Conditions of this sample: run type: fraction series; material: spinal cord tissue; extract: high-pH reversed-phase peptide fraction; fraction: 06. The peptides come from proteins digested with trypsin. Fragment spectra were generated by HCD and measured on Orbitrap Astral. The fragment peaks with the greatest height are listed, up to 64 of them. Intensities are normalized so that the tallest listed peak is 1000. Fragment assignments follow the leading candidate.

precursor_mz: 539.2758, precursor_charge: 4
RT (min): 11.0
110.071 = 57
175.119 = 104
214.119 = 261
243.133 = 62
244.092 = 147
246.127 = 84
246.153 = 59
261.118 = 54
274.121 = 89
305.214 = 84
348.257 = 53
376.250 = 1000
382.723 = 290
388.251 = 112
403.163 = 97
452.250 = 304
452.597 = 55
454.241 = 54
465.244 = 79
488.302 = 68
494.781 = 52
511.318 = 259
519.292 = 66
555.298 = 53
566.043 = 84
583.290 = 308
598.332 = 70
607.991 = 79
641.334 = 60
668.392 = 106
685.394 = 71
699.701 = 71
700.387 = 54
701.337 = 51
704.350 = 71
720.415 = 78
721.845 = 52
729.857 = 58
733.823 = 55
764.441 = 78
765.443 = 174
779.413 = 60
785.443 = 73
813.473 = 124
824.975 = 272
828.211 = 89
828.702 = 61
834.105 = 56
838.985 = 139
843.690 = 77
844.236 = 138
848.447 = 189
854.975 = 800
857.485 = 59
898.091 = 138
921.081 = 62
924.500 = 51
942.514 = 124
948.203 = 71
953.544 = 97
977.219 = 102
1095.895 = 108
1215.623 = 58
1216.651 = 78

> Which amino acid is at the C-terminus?
Arginine, symbol R.

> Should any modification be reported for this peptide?
Yes, it bears a TMTpro tag on the N-terminus, oxidation on M1 and carbamidomethylation on C6.

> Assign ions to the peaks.
b2 at 583.290 | b1 at 452.250 | y6 at 813.473 | y7 at 942.514 | y1 at 175.119 | intact tag at 305.214 | y8-H2O++ at 519.292 | y9 at 1215.623 | y11++ at 729.857 | imm. H at 110.071 | y5 at 700.387 | a2 at 555.298 | y7-H2O at 924.500

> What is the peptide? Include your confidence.
1. (tmtpro)-M(ox)MLDQC(cam)LELQLFHR (95%)

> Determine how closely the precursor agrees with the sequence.
Calculated m/z 539.2762 implies an error of -0.7 ppm.

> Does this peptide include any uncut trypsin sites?
None were missed.